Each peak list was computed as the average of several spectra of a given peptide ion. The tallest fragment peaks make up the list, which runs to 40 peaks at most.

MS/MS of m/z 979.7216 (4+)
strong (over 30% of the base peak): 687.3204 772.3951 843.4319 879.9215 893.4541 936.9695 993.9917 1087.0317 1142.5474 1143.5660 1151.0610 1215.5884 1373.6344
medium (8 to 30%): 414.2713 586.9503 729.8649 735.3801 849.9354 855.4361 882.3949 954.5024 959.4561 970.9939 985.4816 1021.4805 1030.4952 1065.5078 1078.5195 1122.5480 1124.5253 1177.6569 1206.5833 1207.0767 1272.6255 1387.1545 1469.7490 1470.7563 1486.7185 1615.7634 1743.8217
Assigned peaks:
1177.66: y12+
1469.75: y14+
735.38: y14++
849.94: y16++
893.45: y17++
936.97: y18++
993.99: y19++
1087.03: y20++
1122.55: y21++
1151.06: y22++
1215.59: y23++
1387.15: y26++
959.46: b10+
1030.50: b11+
1373.63: b14+
687.32: b14++
1486.72: b15+
1615.76: b16+
1743.82: b18+
985.48: y19-NH3++
1078.52: y20-NH3++
1142.55: y22-NH3++
1206.58: y23-H2O++
1207.08: y23-NH3++
1470.76: y14+ isotope
Possible identities: {"FGSSISGSHVAIDDIEGAWNSSTQYEGGNKGHRPAVKG": "90%"}
Elemental formula: C168H255N51O58
Calculated mass: 3914.8572 Da
Matched intensity: 71%
Backbone bonds with an ion: 14 of 37
Source protein: Glutamine synthetase (glnA, P0A9C5)
Protein positions: 141-178
Protein's organism: Escherichia coli

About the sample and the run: The sample material stems from Escherichia coli. The data were collected using HCD fragmentation.